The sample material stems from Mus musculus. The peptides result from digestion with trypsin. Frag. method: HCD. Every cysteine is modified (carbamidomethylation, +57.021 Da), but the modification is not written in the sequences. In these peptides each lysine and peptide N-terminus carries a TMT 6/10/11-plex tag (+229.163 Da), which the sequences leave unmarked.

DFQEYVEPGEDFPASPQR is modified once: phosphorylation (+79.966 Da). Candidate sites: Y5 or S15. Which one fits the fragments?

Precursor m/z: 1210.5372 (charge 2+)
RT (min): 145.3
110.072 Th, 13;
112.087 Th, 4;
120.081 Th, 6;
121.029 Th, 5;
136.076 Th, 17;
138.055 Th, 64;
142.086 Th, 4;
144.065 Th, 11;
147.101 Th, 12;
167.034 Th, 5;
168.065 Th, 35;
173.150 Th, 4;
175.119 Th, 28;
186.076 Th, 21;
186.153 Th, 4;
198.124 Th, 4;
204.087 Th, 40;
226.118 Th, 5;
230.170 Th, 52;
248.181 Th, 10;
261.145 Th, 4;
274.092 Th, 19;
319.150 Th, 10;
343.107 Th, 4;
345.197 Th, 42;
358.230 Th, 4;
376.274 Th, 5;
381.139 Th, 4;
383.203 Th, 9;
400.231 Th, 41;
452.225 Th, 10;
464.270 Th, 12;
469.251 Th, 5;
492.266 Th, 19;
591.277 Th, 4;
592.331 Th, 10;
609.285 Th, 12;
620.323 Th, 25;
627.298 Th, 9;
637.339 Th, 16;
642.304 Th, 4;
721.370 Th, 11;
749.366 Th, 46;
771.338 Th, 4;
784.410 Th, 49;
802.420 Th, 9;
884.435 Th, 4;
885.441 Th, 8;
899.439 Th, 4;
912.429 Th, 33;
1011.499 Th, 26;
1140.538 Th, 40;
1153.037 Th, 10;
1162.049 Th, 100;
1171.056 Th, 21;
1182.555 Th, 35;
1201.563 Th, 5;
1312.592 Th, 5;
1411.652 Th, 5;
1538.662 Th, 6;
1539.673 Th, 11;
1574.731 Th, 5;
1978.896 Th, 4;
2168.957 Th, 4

Compatible with b5 at 912.429, b6 at 1011.499 and b7 at 1140.538: S15. Not compatible: Y5. Result: site S15, DFQEYVEPGEDFPAS[+79.9663]PQR.

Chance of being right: 99%
Peak labels: 112.087: immonium R-NH3; 120.081: immonium F; 136.076: immonium Y; 175.119: y1; 198.124: int. PQ-CO; 226.118: int. PQ; 230.170: whole tag; 345.197: b1; 383.203: y3-NH3; 400.231: y3; 464.270: a2; 469.251: y4-H3PO4; 492.266: b2; 592.331: a3; 620.323: b3; 637.339: y6-H3PO4; 721.370: a4; 749.366: b4; 784.410: y7-H3PO4; 884.435: a5; 899.439: y8-H3PO4; 912.429: b5; 1011.499: b6; 1140.538: b7; 1182.555: y11-H3PO4